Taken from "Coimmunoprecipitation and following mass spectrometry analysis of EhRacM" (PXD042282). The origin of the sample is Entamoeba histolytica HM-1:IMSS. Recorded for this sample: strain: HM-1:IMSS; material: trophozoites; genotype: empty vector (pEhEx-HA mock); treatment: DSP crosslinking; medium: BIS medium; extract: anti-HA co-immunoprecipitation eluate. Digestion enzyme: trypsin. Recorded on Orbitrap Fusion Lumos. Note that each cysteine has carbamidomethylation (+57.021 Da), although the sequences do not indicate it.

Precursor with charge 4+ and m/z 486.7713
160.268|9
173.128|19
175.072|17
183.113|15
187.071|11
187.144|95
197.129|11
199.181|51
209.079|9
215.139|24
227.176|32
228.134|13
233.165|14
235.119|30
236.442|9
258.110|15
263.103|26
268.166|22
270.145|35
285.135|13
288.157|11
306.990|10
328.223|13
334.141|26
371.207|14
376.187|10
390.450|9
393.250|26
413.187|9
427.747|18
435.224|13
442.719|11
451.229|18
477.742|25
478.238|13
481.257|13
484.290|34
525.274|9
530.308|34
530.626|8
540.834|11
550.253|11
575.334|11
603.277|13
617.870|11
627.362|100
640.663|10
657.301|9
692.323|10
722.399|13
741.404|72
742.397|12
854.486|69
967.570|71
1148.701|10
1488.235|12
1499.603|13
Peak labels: 393.25 y3 +FVK | 197.13 y3^2 | 530.31 y4 +H | 627.36 y5 +P | 741.40 y6 +N | 371.21 y6^2 | 854.49 y7 +L | 427.75 y7^2 | 967.57 y8 +L | 484.29 y8^2 | 540.83 y9^2 +I | 175.07 b2 +SS | 288.16 b3 +I | 435.22 b4 +F | 550.25 b5 +D | 692.32 b7 +AA | 617.87 y11-18^2 | 270.15 b3-18 | 603.28 b6-18 | 187.07 int(DA) | 187.14 int(TI-28) | 199.18 int(IL-28) | 215.14 int(TI) | 227.18 int(IL) | 228.13 int(LN) | 235.12 int(PH) | 258.11 int(DAA) | 263.10 int(FD) | 285.14 int(HF) | 328.22 int(TIL) | 334.14 int(FDA) | 376.19 int(IFD) | 481.26 int(PHFV)
Best hit: SSIFDAAATILLNPHFVK [secure]
Modifications: none
Chemical formula: C91H142N22O25
Monoisotopic mass: 1943.0516 Da
Intensity explained: 76%
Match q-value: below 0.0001
Protein match: Glyceraldehyde-3-phosphate dehydrogenase (EHI_008200, C4LVR9)
Residues: 291-308
Organism: Entamoeba histolytica